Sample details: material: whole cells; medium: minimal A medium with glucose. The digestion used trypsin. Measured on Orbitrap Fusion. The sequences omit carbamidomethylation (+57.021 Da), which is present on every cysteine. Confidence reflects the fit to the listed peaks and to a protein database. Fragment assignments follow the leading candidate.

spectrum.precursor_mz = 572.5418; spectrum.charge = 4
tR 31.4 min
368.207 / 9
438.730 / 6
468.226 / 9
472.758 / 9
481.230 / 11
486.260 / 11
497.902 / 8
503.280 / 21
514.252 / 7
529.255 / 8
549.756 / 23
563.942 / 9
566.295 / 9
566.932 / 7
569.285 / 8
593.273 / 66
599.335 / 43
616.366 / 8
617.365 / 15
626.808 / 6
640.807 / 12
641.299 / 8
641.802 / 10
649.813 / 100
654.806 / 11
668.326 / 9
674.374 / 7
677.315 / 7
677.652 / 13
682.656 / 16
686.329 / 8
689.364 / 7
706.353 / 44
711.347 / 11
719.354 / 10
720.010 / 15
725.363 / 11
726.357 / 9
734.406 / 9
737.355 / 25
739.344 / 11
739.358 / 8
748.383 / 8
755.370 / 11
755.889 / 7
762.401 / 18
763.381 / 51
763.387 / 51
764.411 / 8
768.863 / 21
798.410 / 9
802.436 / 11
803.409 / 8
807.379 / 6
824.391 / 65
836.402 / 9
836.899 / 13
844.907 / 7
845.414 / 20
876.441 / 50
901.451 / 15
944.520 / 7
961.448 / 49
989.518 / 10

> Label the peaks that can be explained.
438.73 b7^2 | 481.23 y8^2 | 486.26 b4 | 549.76 y9^2 | 593.27 y10^2 | 599.34 b5 | 640.81 y11-H2O^2 | 641.30 y11-NH3^2 | 641.80 y11-NH3^2 isotope | 649.81 y11^2 | 682.66 y17^3 | 706.35 y12^2 | 719.35 y6-H2O | 725.36 y18^3 | 734.41 a6 | 737.36 y6 | 762.40 b6 | 763.38 y13^2 | 807.38 y7-NH3 | 824.39 y7 | 836.40 y14-NH3^2 | 836.90 y14-NH3^2 isotope | 844.91 y14^2 | 876.44 b7 | 901.45 y15^2 | 961.45 y8 | 989.52 b8

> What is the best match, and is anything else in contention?
LKDELYNIISHHSGQTFER (almost certain)

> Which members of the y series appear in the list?
y6, y7, y8, y9, y10, y11, y12, y13, y14, y15, y17 and y18.